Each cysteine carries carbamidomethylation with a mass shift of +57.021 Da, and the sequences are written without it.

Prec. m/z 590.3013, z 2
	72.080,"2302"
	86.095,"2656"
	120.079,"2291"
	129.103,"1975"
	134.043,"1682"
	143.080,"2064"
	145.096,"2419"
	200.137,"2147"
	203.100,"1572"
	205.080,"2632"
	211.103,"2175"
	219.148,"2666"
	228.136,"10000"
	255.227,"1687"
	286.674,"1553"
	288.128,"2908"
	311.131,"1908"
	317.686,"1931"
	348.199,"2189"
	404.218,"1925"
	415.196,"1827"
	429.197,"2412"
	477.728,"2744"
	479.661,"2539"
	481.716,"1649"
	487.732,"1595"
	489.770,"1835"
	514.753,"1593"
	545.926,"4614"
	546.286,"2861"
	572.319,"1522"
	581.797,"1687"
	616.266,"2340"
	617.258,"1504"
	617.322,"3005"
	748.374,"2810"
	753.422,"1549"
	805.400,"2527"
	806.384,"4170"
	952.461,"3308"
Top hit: LNFGMAAEQAK, probability 0.90
Modifications: none
Precursor mass error: +10.7 ppm
Explained intensity: 38%
Cleavages seen: 5 of 10
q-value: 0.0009
Protein match: Putative 3,4-dihydroxy-2-butanone kinase (L484_011342, W9R970)
Observed mass: 1178.588 Da
Order taken from the database: L1-N2, A7-K11
Assigned peaks:
546.286,y5
617.322,y6
748.374,y7
805.400,y8
952.461,y9
228.136,b2
129.103,y1-18
415.196,b4-17
200.137,a2
581.797,precursor-17^2
86.095,L/I immonium
120.079,F immonium

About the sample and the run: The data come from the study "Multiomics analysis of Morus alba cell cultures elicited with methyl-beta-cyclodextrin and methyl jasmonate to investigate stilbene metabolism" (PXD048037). Sample organism: Morus alba. Sample conditions: material: suspension culture cells; extract: total protein, phenol extraction, tryptic digest. Proteins were digested with trypsin. The peptide ions were fragmented by CID; the mass spectrometer was 6550 iFunnel Q-TOF LC/MS.